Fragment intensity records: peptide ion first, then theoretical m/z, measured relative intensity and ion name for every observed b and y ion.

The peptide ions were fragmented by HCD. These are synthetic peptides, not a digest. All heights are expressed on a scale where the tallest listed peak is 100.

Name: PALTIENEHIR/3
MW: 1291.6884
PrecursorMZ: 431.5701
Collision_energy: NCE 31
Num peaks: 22
169.097 100 b2
175.119 100 y1
213.135 15 y3(2+)
277.656 2 y4(2+)
282.181 23 b3
288.203 33 y2
334.677 10 y5(2+)
383.229 27 b4
399.199 21 y6(2+)
425.262 56 y3
455.741 42 y7(2+)
496.313 4 b5
503.254 4 b9(2+)
506.265 56 y8(2+)
554.305 90 y4
562.807 25 y9(2+)
598.325 15 y10(2+)
625.356 4 b6
668.347 62 y5
797.390 94 y6
910.474 42 y7
1011.522 35 y8

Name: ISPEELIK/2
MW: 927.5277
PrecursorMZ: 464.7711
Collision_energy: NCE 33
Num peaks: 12
147.113 24 y1
201.123 33 b2
260.197 9 y2
364.713 100 y6(2+)
373.281 8 y3
408.229 8 y7(2+)
502.324 19 y4
556.261 11 b5
631.366 24 y5
669.345 3 b6
728.419 83 y6
815.451 34 y7

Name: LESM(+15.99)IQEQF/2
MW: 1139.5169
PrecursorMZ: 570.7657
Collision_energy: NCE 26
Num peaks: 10
166.086 100 y1
243.134 24 b2
294.145 27 y2
423.187 15 y3
477.201 48 b4
551.246 18 y4
590.285 61 b5
718.344 63 b6
847.387 33 b7
975.445 33 b8